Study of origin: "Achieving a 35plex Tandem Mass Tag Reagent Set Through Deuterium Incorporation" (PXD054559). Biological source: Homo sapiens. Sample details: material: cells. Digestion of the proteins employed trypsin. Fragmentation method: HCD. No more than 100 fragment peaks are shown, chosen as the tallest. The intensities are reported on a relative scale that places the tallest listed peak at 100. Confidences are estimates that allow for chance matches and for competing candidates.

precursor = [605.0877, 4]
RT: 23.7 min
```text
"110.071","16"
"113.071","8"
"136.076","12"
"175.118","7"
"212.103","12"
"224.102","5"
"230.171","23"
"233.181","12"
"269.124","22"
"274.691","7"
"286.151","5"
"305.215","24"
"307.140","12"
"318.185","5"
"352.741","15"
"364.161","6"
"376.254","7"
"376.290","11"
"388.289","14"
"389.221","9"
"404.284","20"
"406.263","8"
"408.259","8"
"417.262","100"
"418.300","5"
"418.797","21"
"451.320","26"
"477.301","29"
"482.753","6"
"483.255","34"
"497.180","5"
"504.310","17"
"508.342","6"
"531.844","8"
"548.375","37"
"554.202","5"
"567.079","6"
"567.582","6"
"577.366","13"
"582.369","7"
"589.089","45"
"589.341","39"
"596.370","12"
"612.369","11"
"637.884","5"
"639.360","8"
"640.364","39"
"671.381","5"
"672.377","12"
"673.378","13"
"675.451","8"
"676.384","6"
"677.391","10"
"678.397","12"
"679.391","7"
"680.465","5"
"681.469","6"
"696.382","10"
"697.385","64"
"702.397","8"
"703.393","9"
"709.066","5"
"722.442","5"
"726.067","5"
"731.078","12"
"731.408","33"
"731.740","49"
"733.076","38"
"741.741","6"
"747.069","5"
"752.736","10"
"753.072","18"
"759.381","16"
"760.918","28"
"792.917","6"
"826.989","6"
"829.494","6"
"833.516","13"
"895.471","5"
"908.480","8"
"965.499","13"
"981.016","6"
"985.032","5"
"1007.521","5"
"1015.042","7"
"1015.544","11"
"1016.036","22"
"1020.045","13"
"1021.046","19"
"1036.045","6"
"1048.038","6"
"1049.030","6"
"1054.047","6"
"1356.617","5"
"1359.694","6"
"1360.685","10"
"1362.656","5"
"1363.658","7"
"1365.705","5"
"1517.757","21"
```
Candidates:
1. [TMTpro]-VK[TMTpro]PEEM[Oxidation]MDERPK[TMTpro] (weak, 55%)
2. [TMTpro]-VK[TMTpro]PEEMM[Oxidation]DERPK[TMTpro] (weak, 40%)
The fragments leave the site open.
From protein: Apoptotic chromatin condensation inducer in the nucleus (ACIN1, Q9UKV3) | Location: 314-325 | Measured neutral mass: 2416.322 Da
Ions assigned (first sequence): 451.32: y1 +K[TMTpro], 548.38: y2 +P, 274.69: y2^2+, 352.74: y3^2+ +R, 833.52: y4 +E, 417.26: y4^2+, 404.28: b1 +[TMTpro]-V, 418.80: b2^2+ +K[TMTpro], 531.84: b4^2+ +PE, 596.37: b5^2+ +E, 792.92: b8^2+ +M[Oxidation]MD, 408.26: y4-H2O^2+, 1517.76: y10-CH4SO, 376.29: a1, 589.09: p-CH4SO^4+, 305.22: intact tag, 589.34: p-CH4SO^4+ M+1